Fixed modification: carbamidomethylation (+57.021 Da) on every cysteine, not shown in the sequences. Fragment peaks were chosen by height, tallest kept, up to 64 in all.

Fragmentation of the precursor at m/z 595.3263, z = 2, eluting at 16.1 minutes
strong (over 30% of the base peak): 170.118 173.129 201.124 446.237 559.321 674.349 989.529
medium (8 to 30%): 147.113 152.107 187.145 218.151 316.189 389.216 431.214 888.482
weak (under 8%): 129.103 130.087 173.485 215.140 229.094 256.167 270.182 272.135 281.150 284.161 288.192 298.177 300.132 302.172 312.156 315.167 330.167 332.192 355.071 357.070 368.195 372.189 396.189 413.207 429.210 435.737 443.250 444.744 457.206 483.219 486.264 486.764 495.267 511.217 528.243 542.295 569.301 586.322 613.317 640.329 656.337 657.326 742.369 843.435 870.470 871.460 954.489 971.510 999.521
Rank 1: SLTK[+86.0368]DLGGNAK [probable]
Monoisotopic mass: 1188.6350 Da
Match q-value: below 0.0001
Taxon: Mus musculus
Residues the ladder does not order: S1-L2
Explained peaks: 129.103 [y1-H2O], 130.087 [y1-NH3], 147.113 [y1], 173.129 [a2], 187.145 [internal-LT-CO], 201.124 [b2], 215.140 [internal-LT], 218.151 [y2], 229.094 [internal-GGN], 284.161 [b3-H2O], 288.192 [internal-TK[+86.0368]-CO], 298.177 [internal-TK[+86.0368]-H2O], 300.132 [internal-GGNA], 302.172 [b3], 315.167 [y3-NH3], 316.189 [internal-TK[+86.0368]], 330.167 [internal-K[+86.0368]D], 332.192 [y3], 372.189 [y4-NH3], 389.216 [y4], 413.207 [internal-TK[+86.0368]D-H2O], 429.210 [y5-NH3], 431.214 [internal-TK[+86.0368]D], 435.737 [y8-H2O²⁺], 443.250 [internal-K[+86.0368]DL], 444.744 [y8²⁺], 446.237 [y5], 486.264 [y9-H2O²⁺], 486.764 [y9-H2O²⁺+i], 495.267 [y9²⁺], 542.295 [y6-NH3], 559.321 [y6], 586.322 [prec-H2O²⁺], 613.317 [b5-H2O], 656.337 [y7-H2O], 657.326 [y7-NH3], 674.349 [y7], 870.470 [y8-H2O], 871.460 [y8-NH3], 888.482 [y8], 954.489 [b9-H2O], 971.510 [y9-H2O], 989.529 [y9]

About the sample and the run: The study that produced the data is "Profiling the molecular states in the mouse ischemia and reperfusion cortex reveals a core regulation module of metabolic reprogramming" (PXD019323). The sample derives from Mus musculus. Proteins were subjected to digestion with trypsin. Instrument: Q Exactive Plus, HCD.